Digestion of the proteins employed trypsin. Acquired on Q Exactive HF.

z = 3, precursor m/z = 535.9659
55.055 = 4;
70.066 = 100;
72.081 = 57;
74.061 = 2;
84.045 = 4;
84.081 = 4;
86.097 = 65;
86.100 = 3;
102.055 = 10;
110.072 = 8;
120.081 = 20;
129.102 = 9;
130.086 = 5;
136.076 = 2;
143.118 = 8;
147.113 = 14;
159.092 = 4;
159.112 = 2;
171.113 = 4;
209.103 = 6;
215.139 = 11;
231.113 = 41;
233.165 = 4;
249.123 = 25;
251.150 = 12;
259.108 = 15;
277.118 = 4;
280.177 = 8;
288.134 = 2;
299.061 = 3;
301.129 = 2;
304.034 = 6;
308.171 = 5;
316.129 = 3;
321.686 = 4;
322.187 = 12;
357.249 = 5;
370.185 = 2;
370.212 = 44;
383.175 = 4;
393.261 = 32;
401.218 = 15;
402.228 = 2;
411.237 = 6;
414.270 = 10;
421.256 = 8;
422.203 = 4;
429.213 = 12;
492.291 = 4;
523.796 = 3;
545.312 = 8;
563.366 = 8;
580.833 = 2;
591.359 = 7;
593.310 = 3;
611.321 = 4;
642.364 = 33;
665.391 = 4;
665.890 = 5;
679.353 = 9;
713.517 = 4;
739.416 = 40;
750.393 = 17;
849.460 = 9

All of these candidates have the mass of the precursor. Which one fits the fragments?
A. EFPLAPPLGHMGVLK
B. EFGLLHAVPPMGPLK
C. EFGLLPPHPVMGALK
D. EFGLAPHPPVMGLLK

Candidate B. Matched b and y ions by option: 4 for A, 12 for B, 5 for C and 4 for D.

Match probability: 0.99
Peak assignments:
147.113 → y1
74.061 → y1++
357.249 → y3
414.270 → y4
545.312 → y5
642.364 → y6
321.686 → y6++
739.416 → y7
370.212 → y7++
523.796 → y10++
665.391 → y13++
277.118 → b2
129.102 → y1-H2O
130.086 → y1-NH3
411.237 → y8-NH3++
259.108 → b2-H2O
316.129 → b3-H2O
429.213 → b4-H2O
679.353 → b6-H2O
750.393 → b7-H2O
849.460 → b8-H2O
102.055 → a1
249.123 → a2
143.118 → internal GL-CO
171.113 → internal GL
209.103 → internal HA
251.150 → internal LH
308.171 → internal HAV
322.187 → internal LHA
383.175 → internal PPMG
421.256 → internal GLLH
593.310 → internal PPMGPL
70.066 → imm(P)
72.081 → imm(V)
84.045 → imm(E-H2O)
84.081 → imm(K-NH3)
86.097 → imm(L/I)
110.072 → imm(H)
120.081 → imm(F)
665.890 → y13++ M+1